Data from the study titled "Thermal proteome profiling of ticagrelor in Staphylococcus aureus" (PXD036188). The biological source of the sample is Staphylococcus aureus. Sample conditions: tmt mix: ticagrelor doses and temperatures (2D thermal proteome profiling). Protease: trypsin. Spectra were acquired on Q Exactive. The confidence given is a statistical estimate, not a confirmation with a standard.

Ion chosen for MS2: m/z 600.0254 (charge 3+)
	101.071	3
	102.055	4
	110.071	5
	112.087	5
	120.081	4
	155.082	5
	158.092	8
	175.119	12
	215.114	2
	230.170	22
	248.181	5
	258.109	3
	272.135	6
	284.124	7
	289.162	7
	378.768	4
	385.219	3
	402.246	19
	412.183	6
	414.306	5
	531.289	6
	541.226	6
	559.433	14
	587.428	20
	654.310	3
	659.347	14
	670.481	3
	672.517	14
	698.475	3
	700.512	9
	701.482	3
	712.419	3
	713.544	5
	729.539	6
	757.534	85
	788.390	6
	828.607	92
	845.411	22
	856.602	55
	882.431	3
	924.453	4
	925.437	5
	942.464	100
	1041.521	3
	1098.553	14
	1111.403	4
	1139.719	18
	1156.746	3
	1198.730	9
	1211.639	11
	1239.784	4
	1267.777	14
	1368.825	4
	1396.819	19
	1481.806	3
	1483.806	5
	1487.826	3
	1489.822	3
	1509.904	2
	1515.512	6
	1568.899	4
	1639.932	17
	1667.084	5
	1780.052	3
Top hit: [TMT6plex]-K[TMT6plex]IGVPGEQELGGR (50%); alternatively [TMT6plex]-K[TMT6plex]LGVPGEQELGGR (50%)
The sequence fits with Ile and with Leu.
Neutral mass: 1797.054 Da
Matched peaks (first sequence):
- imm(Q), 101.07
- imm(E), 102.06
- imm(R-NH3), 112.09
- PG internal, 155.08
- y1-NH3, 158.09
- y1, 175.12
- y2-NH3, 215.11
- tag ion, 230.17
- EQ internal, 258.11
- y3-NH3, 272.14
- PGE internal, 284.12
- y3, 289.16
- y4-NH3, 385.22
- y4, 402.25
- PGEQ internal, 412.18
- y5, 531.29
- PGEQE internal, 541.23
- a1, 559.43
- b1, 587.43
- PGEQEL internal, 654.31
- y6, 659.35
- a2, 672.52
- b2, 700.51
- a3, 729.54
- b3, 757.53
- y7, 788.39
- a4, 828.61
- y8, 845.41
- b4, 856.60
- y9-H2O, 924.45
- y9-NH3, 925.44
- y9, 942.46
- y11, 1098.55
- b7, 1139.72
- y12, 1211.64
- a8, 1239.78
- b8, 1267.78
- a9, 1368.83
- b9, 1396.82
- b10, 1509.90